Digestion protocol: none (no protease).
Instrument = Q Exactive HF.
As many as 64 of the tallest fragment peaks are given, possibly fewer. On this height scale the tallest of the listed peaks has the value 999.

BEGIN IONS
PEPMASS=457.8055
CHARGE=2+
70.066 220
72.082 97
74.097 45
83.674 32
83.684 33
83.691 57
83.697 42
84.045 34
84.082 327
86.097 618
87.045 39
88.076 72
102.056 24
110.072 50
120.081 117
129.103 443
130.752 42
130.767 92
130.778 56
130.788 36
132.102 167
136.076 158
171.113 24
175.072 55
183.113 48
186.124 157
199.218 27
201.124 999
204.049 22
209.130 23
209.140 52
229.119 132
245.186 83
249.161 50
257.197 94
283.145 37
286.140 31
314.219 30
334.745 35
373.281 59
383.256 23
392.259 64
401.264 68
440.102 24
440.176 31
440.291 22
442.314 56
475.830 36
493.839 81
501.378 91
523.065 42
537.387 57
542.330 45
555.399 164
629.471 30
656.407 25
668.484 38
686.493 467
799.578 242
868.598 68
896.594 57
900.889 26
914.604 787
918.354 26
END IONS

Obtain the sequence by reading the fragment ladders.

Neutral precursor mass: 913.596 Da, from m/z 457.8055 at charge 2+.

y series, C-terminal end first, starting from the mass of water plus a proton (19.018):
y1 132.102: +113.084 = L/I
y2 245.186: +113.084 = L/I
y3 373.281: +128.095 = K
y4 501.378: +128.097 = K
y5 629.471: +128.093 = K
y6 686.493: +57.022 = G
y7 799.578: +113.085 = L/I
Difference between MH+ and the last y ion: 115.03 = D

Start at 1.007 (a proton) and follow the b series from the N-terminus:
b2 229.119: +228.112 = possibly D + L/I, or E + V, or M + P
b3 286.140: +57.021 = G
b5 542.330: +256.190 = a gap consistent with K + K
Going from the last b ion to the whole peptide (MH+ minus water): 354.26 = residues not identified by this step

The spectrum is assigned to DLGKKKLL, calculated mass 913.596 Da. The steps do not tell L from I, so the letters chosen there are not shown by the ladders.

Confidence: almost certain, 98%
Fragment annotation: 84.08 immonium K-NH3, 86.10 immonium L/I, 132.10 y1, 171.11 int(LG), 186.12 int(GK), 201.12 a2, 229.12 b2, 245.19 y2, 257.20 int(KK), 286.14 b3, 314.22 int(GKK), 373.28 y3, 383.26 b7-H2O++, 392.26 b7++, 442.31 int(GKKK), 501.38 y4, 542.33 b5, 629.47 y5, 686.49 y6, 799.58 y7, 914.60 prec